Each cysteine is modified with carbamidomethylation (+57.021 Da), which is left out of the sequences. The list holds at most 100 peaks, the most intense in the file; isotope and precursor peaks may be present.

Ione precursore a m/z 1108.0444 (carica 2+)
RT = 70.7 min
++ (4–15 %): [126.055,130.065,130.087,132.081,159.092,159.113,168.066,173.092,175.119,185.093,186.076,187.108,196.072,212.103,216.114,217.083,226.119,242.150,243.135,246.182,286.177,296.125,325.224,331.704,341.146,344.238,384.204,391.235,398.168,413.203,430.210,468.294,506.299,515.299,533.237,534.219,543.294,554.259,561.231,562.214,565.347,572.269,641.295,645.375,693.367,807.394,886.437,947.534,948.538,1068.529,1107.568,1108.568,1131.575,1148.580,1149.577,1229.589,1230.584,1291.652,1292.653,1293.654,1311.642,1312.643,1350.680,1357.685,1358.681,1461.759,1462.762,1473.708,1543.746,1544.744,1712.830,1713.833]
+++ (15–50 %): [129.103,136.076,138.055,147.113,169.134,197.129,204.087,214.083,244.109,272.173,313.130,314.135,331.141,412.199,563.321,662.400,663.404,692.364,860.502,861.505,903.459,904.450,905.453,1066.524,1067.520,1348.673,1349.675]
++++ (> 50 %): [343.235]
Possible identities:
- GWSVLQADKYYPNEGYPVK via the M+1 peak: 80%
- GWSVLQ(deam)ADKYYPNEGYPVK: 10%
Peak identities, assuming the first:
129.10 y1-H2O
130.09 y1-NH3
136.08 imm. Y
147.11 y1
159.09 imm. W
159.11 int(SV-CO)
169.13 int(PV-CO)
187.11 int(SV)
197.13 int(PV)
212.10 int(PN)
216.11 a2
242.15 int(LQ)
244.11 b2
246.18 y2
313.13 b3-H2O
314.14 b3-H2O isotope
325.22 y3-H2O
331.14 b3
341.15 int(PNE)
343.24 y3
344.24 y3 isotope
398.17 int(PNEG)
412.20 b4-H2O
413.20 b4-H2O isotope
430.21 b4
506.30 y4
515.30 a5
543.29 b5
561.23 int(PNEGY)
563.32 y5
692.36 y6
693.37 y6 isotope
886.44 y8-NH3
903.46 y8
1066.52 y9
1067.52 y9 isotope
1068.53 y9 2nd isotope
1148.58 b10
1149.58 b10 isotope
1229.59 y10
1230.58 y10 isotope
1311.64 b11
1312.64 b11 isotope
1357.69 y11
1358.68 y11 isotope
1543.75 y13
1544.74 y13 isotope

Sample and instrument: Digestion protease: trypsin. Instrument: Orbitrap Fusion Lumos, HCD.